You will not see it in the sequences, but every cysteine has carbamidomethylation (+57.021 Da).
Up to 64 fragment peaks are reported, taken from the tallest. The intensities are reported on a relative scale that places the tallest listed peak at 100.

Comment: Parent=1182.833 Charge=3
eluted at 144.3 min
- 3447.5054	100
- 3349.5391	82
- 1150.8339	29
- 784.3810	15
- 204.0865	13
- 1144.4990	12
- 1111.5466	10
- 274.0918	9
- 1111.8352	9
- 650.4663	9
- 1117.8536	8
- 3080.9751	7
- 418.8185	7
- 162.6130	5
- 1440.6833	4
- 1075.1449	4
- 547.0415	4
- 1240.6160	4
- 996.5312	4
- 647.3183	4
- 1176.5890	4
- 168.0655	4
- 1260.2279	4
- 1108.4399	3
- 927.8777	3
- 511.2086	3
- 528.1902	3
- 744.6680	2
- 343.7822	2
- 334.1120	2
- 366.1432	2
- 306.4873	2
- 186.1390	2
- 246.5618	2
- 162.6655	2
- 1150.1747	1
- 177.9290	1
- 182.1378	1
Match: KS(+79.97)DS(+79.97)EEEDDVIEKAELEEAEDLVHEEELK 90%
Cleavages seen: 7 of 28; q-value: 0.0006; Protein match: LOW QUALITY PROTEIN: microtubule-associated protein 1A-like (LOC113106275, A0A6P6PRR7); Location: 861-889; Precursor neutral mass: 3545.477 Da; Order not fixed by the main ion series: K1-D9, V10-E17, E18-A19, L22-V23, E25-K29
Annotated peaks: 647.3183 y5, 784.3810 y6, 996.5312 y8, 1111.5466 y9, 1150.1747 precursor-H3PO4+++, 1176.5890 y20++, 1240.6160 y10, 1440.6833 y12

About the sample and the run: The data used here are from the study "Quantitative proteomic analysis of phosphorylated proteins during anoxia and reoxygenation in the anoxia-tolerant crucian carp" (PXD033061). The sample originates from Carassius carassius. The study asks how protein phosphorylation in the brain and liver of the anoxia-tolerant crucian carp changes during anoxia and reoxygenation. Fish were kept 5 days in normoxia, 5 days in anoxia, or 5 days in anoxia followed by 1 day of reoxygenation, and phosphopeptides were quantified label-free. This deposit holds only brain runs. Sample conditions: material: brain; extract: phosphopeptides (TiO2 enrichment). Digested with trypsin. Instrument for these spectra: Q Exactive.